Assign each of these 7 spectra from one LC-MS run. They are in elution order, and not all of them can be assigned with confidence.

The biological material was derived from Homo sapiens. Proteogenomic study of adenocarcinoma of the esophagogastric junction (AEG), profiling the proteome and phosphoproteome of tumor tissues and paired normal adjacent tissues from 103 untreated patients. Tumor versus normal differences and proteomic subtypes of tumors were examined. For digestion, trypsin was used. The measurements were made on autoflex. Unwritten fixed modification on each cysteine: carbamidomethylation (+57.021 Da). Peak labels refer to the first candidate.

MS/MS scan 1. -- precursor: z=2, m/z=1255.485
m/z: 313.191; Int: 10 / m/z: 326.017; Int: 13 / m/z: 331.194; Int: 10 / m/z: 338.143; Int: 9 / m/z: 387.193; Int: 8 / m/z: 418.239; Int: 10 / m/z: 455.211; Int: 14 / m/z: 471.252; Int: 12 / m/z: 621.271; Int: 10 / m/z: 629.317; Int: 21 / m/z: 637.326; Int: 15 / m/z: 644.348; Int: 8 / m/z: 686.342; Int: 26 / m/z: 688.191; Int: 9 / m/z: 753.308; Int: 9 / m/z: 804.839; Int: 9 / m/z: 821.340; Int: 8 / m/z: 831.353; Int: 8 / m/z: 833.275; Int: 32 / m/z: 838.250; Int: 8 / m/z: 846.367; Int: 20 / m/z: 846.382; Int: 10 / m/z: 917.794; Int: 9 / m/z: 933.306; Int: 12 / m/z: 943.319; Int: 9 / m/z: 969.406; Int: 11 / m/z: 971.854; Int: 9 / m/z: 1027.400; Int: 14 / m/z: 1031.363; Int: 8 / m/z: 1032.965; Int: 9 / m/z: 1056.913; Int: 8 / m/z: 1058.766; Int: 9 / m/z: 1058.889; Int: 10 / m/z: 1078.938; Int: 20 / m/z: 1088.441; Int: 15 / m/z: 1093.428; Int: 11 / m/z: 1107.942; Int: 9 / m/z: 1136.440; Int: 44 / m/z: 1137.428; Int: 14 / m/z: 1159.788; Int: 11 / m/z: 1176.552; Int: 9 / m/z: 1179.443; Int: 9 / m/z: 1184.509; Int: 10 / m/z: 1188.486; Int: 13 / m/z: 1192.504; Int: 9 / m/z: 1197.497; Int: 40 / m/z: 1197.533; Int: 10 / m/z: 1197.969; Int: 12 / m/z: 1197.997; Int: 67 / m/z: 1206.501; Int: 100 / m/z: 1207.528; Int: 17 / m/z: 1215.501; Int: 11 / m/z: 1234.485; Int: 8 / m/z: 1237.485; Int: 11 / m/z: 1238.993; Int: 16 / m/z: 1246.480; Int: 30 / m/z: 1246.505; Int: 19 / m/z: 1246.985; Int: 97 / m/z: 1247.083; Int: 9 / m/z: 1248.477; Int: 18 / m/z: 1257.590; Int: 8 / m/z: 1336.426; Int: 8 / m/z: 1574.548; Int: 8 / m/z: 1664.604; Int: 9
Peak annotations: 331.194 is y3 +PSK, 629.317 is y6 +PNS, 686.342 is y7 +G, 846.382 is y8 +C, 833.275 is b7, 1664.604 is b15, 313.191 is y3-H2O, 1237.485 is b12-H3PO4, 1206.501 is p-H3PO4++, 1246.480 is p-H2O++, 1246.985 is p-NH3++
Possible identities:
  HT[Phospho]PNTSDNEGSDTEVCGPNSPSK - unlikely, 30%
  HTPNTSDNEGSDT[Phospho]EVCGPNSPSK - unlikely, 20%
  HTPNTSDNEGS[Phospho]DTEVCGPNSPSK - unlikely, 15%
  HTPNTS[Phospho]DNEGSDTEVCGPNSPSK - unlikely, 10%

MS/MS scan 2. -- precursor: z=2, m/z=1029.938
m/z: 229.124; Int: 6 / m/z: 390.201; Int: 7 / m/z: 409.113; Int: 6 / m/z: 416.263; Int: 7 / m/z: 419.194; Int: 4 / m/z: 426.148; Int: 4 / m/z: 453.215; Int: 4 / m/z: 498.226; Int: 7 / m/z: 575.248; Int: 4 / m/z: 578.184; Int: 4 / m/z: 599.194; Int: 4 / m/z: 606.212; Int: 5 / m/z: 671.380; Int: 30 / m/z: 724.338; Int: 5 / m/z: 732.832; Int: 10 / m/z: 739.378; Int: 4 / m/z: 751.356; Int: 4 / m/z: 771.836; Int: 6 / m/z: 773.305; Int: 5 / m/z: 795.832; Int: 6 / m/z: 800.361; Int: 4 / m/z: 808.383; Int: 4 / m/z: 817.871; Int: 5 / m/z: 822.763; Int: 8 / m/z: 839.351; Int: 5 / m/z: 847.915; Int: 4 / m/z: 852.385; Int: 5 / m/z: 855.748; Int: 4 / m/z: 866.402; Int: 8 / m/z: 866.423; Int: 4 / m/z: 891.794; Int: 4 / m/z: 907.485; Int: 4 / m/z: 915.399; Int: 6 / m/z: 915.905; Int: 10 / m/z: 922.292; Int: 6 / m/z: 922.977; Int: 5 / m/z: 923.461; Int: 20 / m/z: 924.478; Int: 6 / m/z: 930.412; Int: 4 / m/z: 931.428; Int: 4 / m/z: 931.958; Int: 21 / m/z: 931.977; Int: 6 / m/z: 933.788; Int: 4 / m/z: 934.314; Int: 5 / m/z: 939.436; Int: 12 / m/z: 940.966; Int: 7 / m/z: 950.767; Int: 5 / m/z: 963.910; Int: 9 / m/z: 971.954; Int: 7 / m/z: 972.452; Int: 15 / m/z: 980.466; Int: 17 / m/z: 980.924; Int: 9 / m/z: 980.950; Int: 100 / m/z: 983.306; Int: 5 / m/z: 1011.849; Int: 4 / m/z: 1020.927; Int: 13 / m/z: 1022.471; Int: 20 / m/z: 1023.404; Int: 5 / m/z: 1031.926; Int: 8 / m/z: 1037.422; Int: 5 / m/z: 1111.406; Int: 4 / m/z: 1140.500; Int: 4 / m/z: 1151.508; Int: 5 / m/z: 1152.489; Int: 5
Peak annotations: 416.263 is y3 +QLR, 671.380 is y6 +PSA, 1022.471 is y9 +PSS[Phospho], 1151.508 is y10 +E, 1037.422 is b9, 852.385 is y15-H3PO4++, 498.226 is b5-H2O, 939.436 is b9-H3PO4, 980.950 is p-H3PO4++
Possible identities:
  LGSEEPS[Phospho]KEPSS[Phospho]PSAQLR - possible, 40%
  LGS[Phospho]EEPSKEPSS[Phospho]PSAQLR - unlikely, 30%
  LGSEEPS[Phospho]KEPS[Phospho]SPSAQLR - unlikely, 10%
  LGS[Phospho]EEPSKEPS[Phospho]SPSAQLR - unlikely, 5%

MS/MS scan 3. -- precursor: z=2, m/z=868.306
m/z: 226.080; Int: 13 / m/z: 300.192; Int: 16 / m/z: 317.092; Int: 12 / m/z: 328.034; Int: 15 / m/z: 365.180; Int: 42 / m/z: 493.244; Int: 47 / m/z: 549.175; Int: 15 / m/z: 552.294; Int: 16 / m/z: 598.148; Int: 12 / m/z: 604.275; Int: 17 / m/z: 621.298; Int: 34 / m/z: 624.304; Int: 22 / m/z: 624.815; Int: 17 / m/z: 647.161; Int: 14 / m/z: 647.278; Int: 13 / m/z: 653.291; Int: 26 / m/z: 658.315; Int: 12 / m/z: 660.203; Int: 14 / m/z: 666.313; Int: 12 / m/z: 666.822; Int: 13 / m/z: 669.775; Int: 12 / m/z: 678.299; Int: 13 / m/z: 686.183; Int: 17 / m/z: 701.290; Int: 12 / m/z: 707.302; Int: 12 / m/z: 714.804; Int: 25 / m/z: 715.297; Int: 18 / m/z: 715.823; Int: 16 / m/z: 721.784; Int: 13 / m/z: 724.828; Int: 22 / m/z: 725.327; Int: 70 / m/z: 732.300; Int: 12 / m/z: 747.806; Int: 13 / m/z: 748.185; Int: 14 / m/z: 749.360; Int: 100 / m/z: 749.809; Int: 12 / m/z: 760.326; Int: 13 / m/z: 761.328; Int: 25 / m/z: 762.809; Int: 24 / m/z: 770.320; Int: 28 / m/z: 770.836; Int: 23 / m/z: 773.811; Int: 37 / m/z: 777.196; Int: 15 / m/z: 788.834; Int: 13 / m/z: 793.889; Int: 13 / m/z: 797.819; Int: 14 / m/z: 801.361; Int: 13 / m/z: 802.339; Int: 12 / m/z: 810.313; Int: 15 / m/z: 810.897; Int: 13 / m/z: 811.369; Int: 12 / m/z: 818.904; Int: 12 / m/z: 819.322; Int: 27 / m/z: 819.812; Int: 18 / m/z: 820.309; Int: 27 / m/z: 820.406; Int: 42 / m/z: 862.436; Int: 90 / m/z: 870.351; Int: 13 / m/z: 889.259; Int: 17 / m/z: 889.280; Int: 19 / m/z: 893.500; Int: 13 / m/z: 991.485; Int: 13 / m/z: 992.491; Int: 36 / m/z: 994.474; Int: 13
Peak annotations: 365.180 is y3 +SMK, 493.244 is y4 +Q, 621.298 is y5 +Q, 749.360 is y6 +Q, 862.436 is y7 +L, 991.485 is y8 +E, 328.034 is b2 +S[Phospho]C, 604.275 is y5-NH3, 317.092 is b3-H3PO4, 647.161 is b5-H3PO4, 889.280 is b7-H3PO4, 819.322 is p-H3PO4++
Possible identities:
  S[Phospho]CSS[Phospho]YELQQQSMK - likely, 70%
  S[Phospho]CS[Phospho]SYELQQQSMK - unlikely, 20%

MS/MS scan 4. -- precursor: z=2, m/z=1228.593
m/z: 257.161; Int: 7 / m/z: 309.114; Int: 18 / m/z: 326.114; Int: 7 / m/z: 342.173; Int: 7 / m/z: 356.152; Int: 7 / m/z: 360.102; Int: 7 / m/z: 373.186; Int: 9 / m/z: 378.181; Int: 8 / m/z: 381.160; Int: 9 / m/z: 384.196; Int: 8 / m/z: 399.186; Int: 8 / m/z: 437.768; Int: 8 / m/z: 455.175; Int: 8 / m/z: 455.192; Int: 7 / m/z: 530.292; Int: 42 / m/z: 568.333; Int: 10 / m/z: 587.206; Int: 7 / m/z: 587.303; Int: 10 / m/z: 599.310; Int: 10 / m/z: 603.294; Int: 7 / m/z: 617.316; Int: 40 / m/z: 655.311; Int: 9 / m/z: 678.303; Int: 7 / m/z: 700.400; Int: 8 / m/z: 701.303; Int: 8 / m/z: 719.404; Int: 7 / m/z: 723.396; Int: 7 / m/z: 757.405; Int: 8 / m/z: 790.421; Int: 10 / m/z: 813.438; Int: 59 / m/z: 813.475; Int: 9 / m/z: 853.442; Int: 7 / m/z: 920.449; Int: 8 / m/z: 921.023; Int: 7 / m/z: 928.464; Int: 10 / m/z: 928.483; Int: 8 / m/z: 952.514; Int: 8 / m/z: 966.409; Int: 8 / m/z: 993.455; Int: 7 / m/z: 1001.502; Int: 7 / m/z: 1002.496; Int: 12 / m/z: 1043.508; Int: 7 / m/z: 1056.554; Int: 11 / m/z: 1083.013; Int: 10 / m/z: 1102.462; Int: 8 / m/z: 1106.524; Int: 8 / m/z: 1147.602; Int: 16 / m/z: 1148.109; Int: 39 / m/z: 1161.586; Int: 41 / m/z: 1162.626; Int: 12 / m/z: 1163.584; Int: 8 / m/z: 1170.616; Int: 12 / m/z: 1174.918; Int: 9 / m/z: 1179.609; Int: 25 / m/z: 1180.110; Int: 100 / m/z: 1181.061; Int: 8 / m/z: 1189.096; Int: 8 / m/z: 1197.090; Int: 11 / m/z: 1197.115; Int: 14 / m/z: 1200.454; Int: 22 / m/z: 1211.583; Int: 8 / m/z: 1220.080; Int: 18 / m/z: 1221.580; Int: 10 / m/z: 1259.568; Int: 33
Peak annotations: 530.292 is y5, 617.316 is y6 +S, 813.438 is y8 +PV, 928.464 is y9 +D, 1056.554 is y10 +K, 1001.502 is y18++, 455.192 is b4, 920.449 is b16++, 599.310 is y6-H2O, 952.514 is y18-H3PO4++, 309.114 is b3-H2O, 1106.524 is b10-H3PO4, 1083.013 is b20-NH3++, 1179.609 is p-H3PO4++, 1220.080 is p-NH3++, 373.186 is int. PM[Oxidation]K, 399.186 is int. DPVS
Possible identities:
  [Gln->pyro-Glu]-QSQQPM[Oxidation]KPIS[Phospho]PVKDPVSPASQK - probable, 90%

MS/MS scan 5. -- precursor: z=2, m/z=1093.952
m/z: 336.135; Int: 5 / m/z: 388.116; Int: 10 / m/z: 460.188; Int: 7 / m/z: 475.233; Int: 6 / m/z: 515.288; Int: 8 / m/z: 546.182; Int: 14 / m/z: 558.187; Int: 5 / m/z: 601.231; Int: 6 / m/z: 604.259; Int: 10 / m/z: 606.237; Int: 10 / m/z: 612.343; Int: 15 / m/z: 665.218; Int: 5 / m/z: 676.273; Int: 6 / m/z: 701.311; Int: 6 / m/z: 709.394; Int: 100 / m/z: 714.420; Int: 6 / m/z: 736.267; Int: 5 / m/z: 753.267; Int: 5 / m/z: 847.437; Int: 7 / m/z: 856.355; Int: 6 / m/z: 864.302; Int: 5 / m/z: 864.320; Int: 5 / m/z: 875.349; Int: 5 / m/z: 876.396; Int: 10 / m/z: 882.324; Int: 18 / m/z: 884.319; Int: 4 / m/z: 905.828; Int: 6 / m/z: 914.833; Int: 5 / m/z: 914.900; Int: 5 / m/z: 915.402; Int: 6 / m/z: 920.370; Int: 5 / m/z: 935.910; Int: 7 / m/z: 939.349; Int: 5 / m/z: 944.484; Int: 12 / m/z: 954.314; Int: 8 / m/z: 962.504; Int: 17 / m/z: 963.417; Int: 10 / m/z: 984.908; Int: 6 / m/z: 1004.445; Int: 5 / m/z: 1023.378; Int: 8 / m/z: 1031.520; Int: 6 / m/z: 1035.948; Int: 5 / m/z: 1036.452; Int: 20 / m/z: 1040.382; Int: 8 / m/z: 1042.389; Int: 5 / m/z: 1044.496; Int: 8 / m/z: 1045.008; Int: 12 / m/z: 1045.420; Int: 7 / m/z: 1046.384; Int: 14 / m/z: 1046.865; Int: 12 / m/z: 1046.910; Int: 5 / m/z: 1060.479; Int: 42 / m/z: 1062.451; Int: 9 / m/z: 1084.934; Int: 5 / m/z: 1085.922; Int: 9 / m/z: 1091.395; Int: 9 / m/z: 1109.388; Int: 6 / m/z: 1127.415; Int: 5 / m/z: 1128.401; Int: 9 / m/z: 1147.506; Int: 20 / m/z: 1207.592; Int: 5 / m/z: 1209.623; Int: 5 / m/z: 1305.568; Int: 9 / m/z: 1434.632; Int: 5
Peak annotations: 515.288 is y5, 612.343 is y6 +P, 709.394 is y7 +P, 876.396 is y8 +S[Phospho], 963.417 is y9 +S, 1060.479 is y10 +P, 1147.506 is y11 +S, 1305.568 is y13 +GT, 1434.632 is y14 +E, 920.370 is y17++ +EEM[Oxidation], 606.237 is b5, 753.267 is b6 +M[Oxidation], 882.324 is b7 +E, 939.349 is b8 +G, 1040.382 is b9 +T, 1127.415 is b10 +S, 962.504 is y10-H3PO4, 1207.592 is y13-H3PO4, 984.908 is y18-H2O++, 864.302 is b7-H2O, 1109.388 is b10-H2O, 1084.934 is p-H2O++
Possible identities:
  EAFEEM[Oxidation]EGTSPSS[Phospho]PPPSGVR - probable, 95%

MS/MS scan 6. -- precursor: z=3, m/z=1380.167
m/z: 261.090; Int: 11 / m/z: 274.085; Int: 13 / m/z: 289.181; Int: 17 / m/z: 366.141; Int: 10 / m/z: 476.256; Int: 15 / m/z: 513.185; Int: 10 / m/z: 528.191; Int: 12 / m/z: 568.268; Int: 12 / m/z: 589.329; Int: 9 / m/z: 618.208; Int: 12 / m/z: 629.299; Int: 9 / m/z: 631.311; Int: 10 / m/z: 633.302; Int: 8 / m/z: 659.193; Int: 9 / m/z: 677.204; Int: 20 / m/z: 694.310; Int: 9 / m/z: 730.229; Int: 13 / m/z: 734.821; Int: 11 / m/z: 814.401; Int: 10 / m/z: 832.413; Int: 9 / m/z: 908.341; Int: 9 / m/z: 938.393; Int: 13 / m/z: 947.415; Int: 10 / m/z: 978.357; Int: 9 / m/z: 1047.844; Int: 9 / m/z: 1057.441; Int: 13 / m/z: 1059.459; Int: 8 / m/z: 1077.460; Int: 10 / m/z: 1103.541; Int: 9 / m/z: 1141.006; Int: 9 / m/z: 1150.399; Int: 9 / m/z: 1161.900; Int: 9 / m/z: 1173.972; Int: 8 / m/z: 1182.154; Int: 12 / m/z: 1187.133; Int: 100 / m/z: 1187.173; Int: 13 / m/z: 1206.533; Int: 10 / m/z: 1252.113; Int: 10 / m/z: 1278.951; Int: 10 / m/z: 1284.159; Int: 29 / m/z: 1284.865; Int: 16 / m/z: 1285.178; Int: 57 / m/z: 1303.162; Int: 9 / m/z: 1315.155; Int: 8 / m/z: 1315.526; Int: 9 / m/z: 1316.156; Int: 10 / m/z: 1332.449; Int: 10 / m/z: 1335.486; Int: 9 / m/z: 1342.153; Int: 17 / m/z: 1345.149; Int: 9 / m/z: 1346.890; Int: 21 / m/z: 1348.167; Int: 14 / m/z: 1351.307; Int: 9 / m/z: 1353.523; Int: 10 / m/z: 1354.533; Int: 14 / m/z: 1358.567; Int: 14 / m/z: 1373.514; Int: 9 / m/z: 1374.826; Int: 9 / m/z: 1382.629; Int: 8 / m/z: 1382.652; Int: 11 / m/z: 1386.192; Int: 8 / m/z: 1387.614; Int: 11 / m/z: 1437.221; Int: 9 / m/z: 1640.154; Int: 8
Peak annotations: 832.413 is y8, 947.415 is y9 +D, 677.204 is b6, 814.401 is y8-H2O, 1059.459 is y10-NH3, 1387.614 is y13-H3PO4, 694.310 is y13-H3PO4++, 978.357 is y18-NH3++, 659.193 is b6-H2O, 730.229 is b7-H2O
Possible identities:
  EDEDGMANEDELDNTYTGS[Phospho]GDEDALS[Phospho]EEDDELGEAAK - unlikely, 25%
  EDEDGMANEDELDNT[Phospho]YTGSGDEDALS[Phospho]EEDDELGEAAK - unlikely, 15%
  EDEDGMANEDELDNTYT[Phospho]GSGDEDALS[Phospho]EEDDELGEAAK - unlikely, 10%
  EDEDGMANEDELDNTY[Phospho]TGSGDEDALS[Phospho]EEDDELGEAAK - unlikely, 10%

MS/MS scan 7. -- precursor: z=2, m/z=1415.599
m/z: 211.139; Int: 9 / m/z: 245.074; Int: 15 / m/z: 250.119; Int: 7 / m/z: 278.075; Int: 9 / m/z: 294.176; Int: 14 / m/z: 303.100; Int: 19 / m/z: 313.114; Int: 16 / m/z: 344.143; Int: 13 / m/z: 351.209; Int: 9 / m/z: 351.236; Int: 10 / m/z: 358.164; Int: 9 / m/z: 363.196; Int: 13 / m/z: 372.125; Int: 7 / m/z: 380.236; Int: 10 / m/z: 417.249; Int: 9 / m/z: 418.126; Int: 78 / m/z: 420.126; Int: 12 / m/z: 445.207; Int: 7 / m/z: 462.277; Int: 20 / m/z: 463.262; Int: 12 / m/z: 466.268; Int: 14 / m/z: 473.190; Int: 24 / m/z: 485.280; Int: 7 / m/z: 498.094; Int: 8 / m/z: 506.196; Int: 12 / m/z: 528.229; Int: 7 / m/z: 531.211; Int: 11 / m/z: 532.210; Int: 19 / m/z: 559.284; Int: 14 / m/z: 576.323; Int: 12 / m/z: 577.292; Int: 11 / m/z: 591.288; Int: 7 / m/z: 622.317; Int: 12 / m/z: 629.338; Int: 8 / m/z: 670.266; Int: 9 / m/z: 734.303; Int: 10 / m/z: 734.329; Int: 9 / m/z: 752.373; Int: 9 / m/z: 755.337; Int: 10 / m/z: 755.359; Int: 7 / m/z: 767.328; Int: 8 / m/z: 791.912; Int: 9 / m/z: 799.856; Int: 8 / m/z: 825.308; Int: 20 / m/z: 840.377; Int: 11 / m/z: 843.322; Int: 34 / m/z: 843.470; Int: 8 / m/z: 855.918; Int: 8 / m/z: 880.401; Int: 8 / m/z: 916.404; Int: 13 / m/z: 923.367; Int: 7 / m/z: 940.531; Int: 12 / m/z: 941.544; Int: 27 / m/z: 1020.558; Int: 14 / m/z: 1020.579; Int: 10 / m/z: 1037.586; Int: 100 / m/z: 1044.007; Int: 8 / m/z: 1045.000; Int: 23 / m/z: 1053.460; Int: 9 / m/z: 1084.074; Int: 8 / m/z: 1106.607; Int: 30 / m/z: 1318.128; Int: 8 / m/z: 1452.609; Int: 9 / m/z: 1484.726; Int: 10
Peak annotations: 294.176 is y2 +FK, 462.277 is y4 +PA, 843.470 is y7 +RPQ, 940.531 is y8 +P, 1037.586 is y9 +P, 840.377 is y15++, 303.100 is b2 +[Acetyl]-ME, 418.126 is b3 +D, 531.211 is b4 +L, 1020.558 is y9-NH3, 1106.607 is y10-H3PO4, 1044.007 is y19-H3PO4++, 843.322 is b7-H3PO4, 1053.460 is b9-H3PO4, 245.074 is int. ED, 344.143 is int. DLD, 473.190 is int. EDLD, 506.196 is int. QS[Phospho]PL, 576.323 is int. PPRPQ
Possible identities:
  [Acetyl]-MEDLDQS[Phospho]PLVSSSDS[Phospho]PPRPQPAFK - possible, 50%
  [Acetyl]-MEDLDQSPLVSSS[Phospho]DS[Phospho]PPRPQPAFK - unlikely, 15%
  [Acetyl]-MEDLDQSPLVSS[Phospho]SDS[Phospho]PPRPQPAFK - unlikely, 15%
  [Acetyl]-MEDLDQSPLVS[Phospho]SSDS[Phospho]PPRPQPAFK - unlikely, 15%